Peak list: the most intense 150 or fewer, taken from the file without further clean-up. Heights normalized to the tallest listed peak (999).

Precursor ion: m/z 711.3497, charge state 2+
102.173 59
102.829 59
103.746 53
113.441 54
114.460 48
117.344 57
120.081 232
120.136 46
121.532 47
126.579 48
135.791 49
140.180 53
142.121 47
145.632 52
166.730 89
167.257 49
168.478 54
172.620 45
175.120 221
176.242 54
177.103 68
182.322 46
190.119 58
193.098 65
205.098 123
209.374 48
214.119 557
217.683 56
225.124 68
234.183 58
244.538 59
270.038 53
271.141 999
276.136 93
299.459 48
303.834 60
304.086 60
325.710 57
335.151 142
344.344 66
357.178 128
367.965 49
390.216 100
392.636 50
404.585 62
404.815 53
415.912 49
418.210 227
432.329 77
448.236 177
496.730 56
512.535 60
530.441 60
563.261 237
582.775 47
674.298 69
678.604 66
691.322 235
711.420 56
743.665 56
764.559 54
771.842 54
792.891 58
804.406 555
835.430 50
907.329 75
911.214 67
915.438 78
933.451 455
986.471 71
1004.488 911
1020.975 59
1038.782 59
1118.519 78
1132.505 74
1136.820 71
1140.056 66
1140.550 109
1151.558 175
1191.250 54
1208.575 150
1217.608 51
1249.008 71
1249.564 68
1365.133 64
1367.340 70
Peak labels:
y1 +R	175.12
y2 +C[+57.0215]	335.15
y3 +L	448.24
y4 +D	563.26
y5 +Q	691.32
y6 +L	804.41
y7 +E	933.45
y8 +A	1004.49
y9 +F	1151.56
y10 +G	1208.58
b2 +[+43.0058]-GL	214.12
b3 +G	271.14
b4 +F	418.21
y5-17	674.30
y7-18	915.44
y8-18	986.47
a4	390.22
int(GF-28)	177.10
int(GF)	205.10
int(GFA)	276.14
int(LQD)	357.18
immonium F	120.08
Interpretation: [+43.0058]-GLGFAELQDLC[+57.0215]R
Certainty: 99%
Intensity explained: 61%; Bonds covered: 10 of 11; Source protein: Troponin I, cardiac muscle (TNNI3, P19429); Protein's organism: Homo sapiens

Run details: Sample from Homo sapiens. Peptide fragmentation: HCD.